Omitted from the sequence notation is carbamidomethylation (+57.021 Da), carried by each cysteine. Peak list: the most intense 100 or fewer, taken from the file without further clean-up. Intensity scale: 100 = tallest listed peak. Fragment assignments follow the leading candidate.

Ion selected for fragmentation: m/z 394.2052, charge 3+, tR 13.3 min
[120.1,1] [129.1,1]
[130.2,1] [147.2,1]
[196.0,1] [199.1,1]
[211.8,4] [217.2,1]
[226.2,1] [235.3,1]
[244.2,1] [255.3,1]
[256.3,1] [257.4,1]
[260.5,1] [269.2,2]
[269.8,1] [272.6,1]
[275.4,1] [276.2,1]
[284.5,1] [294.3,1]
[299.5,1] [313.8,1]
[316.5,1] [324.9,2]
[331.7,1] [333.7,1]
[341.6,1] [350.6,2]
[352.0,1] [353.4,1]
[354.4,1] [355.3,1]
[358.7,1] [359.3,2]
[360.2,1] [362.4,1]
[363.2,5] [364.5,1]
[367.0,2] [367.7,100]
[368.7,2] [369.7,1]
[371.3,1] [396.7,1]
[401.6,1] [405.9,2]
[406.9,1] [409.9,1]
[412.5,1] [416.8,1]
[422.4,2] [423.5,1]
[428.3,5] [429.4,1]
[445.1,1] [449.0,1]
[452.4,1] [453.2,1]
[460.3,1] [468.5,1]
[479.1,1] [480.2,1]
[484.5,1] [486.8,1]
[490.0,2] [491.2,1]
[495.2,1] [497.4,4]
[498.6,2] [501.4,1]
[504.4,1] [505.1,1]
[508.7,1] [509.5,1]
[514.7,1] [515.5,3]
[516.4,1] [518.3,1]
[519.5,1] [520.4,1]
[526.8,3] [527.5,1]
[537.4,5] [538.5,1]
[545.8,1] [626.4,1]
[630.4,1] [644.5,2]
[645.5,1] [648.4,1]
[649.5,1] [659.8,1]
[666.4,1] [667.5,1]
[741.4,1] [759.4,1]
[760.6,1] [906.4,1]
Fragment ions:
y3^2+ 211.8
y4 537.4
y7^2+ 405.9
b4 428.3
b5 515.5
b5-H2O 497.4
b4 isotope 429.4
b5-H2O isotope 498.6
b5 isotope 516.4
y4 isotope 538.5
Best match: RVDGSEDFKK (0.95)
Calculated monoisotopic mass: 1179.5884 Da
Bonds covered: 5 of 9
Protein: Fibrinogen gamma chain (FGG, A0A8D1JIK3)
Position in protein: 224-233
Taxon: Sus scrofa
Residues the ladder does not order: R1-D3, F8-K10

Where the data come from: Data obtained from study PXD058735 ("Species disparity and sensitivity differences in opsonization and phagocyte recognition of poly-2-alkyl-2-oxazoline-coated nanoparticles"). Enzyme: trypsin. Which instrument and fragmentation? LTQ Orbitrap and CID. MS2 resolution: low (0.5 m/z tolerance).